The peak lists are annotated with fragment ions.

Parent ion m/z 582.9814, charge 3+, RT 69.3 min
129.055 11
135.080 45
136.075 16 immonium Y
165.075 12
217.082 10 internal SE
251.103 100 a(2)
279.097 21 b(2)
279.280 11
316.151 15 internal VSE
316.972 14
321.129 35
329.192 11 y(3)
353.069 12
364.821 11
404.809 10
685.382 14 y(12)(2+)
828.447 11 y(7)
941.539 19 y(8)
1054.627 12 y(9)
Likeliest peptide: DYVSEVIIEELKGPR (90%)
Mods: none; Formula: C78H127N19O26; Calculated monoisotopic mass: 1745.9200 Da; Cleavages seen: 6 of 14; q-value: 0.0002; Organism: Saccharomyces cerevisiae; Precursor neutral mass: 1745.922 Da

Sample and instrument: The origin of the sample is Saccharomyces cerevisiae. The sample: strain: BY4741; material: cells; genotype: MAK3-protein A tagged; treatment: bait Mak3p (NatC); extract: IgG affinity purification of translating ribosomes (sel-TRAP). Digest: trypsin. The instrument in this experiment was Q Exactive; ions were fragmented by HCD.